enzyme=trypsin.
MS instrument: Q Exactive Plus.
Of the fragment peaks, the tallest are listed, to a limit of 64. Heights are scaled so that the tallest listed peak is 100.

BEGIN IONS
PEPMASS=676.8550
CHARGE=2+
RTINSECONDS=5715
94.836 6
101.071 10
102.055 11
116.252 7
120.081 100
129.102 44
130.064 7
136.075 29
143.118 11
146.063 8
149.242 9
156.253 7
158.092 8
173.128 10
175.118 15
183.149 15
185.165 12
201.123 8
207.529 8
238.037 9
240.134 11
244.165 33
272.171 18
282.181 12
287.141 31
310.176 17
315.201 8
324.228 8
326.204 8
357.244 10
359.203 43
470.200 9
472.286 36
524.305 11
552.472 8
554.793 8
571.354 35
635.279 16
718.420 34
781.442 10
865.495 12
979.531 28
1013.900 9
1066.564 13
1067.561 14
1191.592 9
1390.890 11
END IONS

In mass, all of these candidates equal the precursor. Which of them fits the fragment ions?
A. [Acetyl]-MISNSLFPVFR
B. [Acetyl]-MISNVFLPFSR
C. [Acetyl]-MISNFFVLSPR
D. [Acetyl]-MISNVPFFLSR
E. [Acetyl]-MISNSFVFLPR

C, which is [Acetyl]-MISNFFVLSPR.

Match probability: 99%
Peak annotations: immonium F = 120.081, y3 = 359.203, y4 = 472.286, y5 = 571.354, y6 = 718.420, b2 = 287.141, y8 = 979.531, y2 = 272.171, b5 = 635.279, y1 = 175.118, y9 isotope = 1067.561, y9 = 1066.564, y7 = 865.495, int. IS-CO = 173.128, a1 = 146.063, int. IS = 201.123, y1-NH3 = 158.092